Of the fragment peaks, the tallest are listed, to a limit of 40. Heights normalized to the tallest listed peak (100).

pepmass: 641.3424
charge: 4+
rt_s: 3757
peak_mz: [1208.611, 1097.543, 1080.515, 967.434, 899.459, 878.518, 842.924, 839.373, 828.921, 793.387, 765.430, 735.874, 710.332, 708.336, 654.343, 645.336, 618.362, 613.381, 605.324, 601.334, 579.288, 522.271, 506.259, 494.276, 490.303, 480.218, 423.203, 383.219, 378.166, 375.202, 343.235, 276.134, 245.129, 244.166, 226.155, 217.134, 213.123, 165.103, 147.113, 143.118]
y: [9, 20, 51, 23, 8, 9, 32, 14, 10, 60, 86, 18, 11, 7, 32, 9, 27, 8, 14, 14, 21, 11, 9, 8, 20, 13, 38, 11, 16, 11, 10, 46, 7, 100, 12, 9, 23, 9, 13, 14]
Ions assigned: [(147.113, "y1"), (244.166, "y2"), (343.235, "y3"), (490.303, "y4"), (618.362, "y5"), (765.430, "y6"), (383.219, "y6^2"), (878.518, "y7"), (480.218, "b5"), (579.288, "b6"), (710.332, "b7"), (839.373, "b8"), (967.434, "b9"), (1080.515, "b10"), (1208.611, "b11"), (654.343, "b12^2"), (735.874, "b13^2"), (793.387, "b14^2"), (842.924, "b15^2"), (899.459, "b16^2"), (226.155, "y2-H2O"), (601.334, "y5-NH3"), (645.336, "b12-H2O^2"), (143.118, "a2"), (276.134, "FQ internal"), (375.202, "QFV internal"), (378.166, "VYD internal"), (423.203, "FQF internal"), (506.259, "KVYD internal"), (522.271, "FQFV internal")]
Possible sequences: {"GLDGHVMEQLKVYDVIFQFVPK": "99%"}
Mods: none
Calculated mass: 2561.3352 Da
Explained intensity: 87%
Cleavages seen: 17 of 21
Order taken from the database: G1-H5

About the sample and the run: The specimen is from Arabidopsis thaliana. Recorded for this sample: strain: Columbia-0; material: germinating seeds; genotype: wild type; extract: total protein, chloroform/methanol precipitation, tryptic digest. Digestion enzyme: trypsin. The peptide ions were fragmented by HCD; the mass spectrometer was Q Exactive HF.